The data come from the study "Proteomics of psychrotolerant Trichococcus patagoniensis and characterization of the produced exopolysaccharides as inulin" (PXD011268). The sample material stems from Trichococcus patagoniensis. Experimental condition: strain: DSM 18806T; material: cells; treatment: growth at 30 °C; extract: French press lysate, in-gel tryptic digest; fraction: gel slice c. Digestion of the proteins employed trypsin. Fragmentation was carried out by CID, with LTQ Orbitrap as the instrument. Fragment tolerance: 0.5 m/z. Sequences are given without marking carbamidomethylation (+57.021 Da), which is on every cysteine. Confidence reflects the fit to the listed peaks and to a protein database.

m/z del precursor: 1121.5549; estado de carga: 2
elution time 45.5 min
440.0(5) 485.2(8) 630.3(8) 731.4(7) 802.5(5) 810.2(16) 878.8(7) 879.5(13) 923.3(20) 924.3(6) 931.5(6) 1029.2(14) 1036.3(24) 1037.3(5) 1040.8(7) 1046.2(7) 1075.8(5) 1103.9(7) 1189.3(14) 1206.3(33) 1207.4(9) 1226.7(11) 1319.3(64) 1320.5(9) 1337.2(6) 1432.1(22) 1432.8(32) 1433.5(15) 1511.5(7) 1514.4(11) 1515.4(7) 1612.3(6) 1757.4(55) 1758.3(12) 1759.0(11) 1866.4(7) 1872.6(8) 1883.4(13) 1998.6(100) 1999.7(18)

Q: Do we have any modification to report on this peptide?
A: No modification to report.

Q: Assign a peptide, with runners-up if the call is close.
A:
1. ALANDPEVLLCDEATSALDPK	high

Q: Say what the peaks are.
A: y6 630.3, y7 731.4, y8 802.5, y9 931.5, y10 1046.2, y11 1206.3, y12 1319.3, y13 1432.8, y16 1757.4, y16(2+) 879.5, y17 1872.6, b5 485.2, b8 810.2, b9 923.3, b10 1036.3, b14 1511.5, b15 1612.3, b18 1883.4, b19 1998.6, y11-NH3 1189.3, y14-NH3 1514.4, y19(2+) or y10-NH3 1029.2, b9 13C 924.3, b10 13C 1037.3, y11 13C 1207.4, y12 13C 1320.5, y14-NH3 13C 1515.4, y16 13C 1758.3, b19 13C 1999.7

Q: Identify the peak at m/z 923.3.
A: The peak at m/z 923.3 belongs to b9, i.e. the first 9 residues (ALANDPEVL), charge 1+.

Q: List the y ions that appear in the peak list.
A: y6, y7, y8, y9, y10, y11, y12, y13, y16 and y17.

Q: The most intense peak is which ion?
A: The peak at m/z 1998.6 is b19: the first 19 residues (ALANDPEVLLCDEATSALD), charge 1+.

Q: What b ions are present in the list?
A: b5, b8, b9, b10, b14, b15, b18 and b19.